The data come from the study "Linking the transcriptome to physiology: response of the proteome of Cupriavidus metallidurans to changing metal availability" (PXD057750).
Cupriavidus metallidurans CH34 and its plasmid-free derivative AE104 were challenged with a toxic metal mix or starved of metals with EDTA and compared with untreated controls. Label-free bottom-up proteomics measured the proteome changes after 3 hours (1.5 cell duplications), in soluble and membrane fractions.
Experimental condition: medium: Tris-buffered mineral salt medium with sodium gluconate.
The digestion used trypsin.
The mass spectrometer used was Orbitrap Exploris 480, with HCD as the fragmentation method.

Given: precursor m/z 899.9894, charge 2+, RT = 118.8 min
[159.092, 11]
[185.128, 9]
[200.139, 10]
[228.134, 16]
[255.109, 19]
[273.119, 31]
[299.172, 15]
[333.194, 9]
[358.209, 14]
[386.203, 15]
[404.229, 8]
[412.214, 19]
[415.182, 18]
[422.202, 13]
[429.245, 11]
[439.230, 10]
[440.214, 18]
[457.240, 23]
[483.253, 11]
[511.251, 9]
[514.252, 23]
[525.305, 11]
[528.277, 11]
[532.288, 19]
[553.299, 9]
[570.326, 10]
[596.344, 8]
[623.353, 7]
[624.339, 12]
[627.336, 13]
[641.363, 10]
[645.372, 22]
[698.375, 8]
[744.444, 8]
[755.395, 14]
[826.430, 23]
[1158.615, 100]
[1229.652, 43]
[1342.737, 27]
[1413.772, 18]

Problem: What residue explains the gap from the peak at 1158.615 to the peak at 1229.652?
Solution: Difference 71.037, in line with alanine (A) (residue mass 71.037).

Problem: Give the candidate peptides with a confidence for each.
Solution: GTNLALAPSTEVLQAWK (confident)

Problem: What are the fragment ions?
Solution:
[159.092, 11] W immonium
[185.128, 9] int LA
[200.139, 10] int NL-CO
[228.134, 16] int NL
[255.109, 19] b3-H2O
[273.119, 31] b3
[299.172, 15] int NLA
[333.194, 9] y2
[358.209, 14] a4
[386.203, 15] b4
[404.229, 8] y3
[412.214, 19] unknown
[415.182, 18] int PSTE
[422.202, 13] unknown
[429.245, 11] a5
[439.230, 10] b5-H2O
[440.214, 18] b5-NH3
[457.240, 23] b5
[483.253, 11] unknown
[511.251, 9] unknown
[514.252, 23] int PSTEV
[525.305, 11] unknown
[528.277, 11] unknown
[532.288, 19] y4
[553.299, 9] b6-NH3
[570.326, 10] b6
[596.344, 8] unknown
[623.353, 7] b7-H2O
[624.339, 12] b7-NH3
[627.336, 13] int PSTEVL
[641.363, 10] b7
[645.372, 22] y5
[698.375, 8] unknown
[744.444, 8] y6
[755.395, 14] unknown
[826.430, 23] unknown
[1158.615, 100] y10
[1229.652, 43] y11
[1342.737, 27] y12
[1413.772, 18] y13

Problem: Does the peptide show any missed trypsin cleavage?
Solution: Zero missed sites.

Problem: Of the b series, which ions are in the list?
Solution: b3, b4, b5, b6 and b7.

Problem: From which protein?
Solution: Glutamate/aspartate transport protein (ABC superfamily, peri_bind) high affinity periplasmic solute-binding protein (gltI, Q1LEI1), residues 280 to 296.

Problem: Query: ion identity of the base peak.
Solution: That peak, m/z 1158.615, is y10: the last 10 residues (PSTEVLQAWK), charge 1+.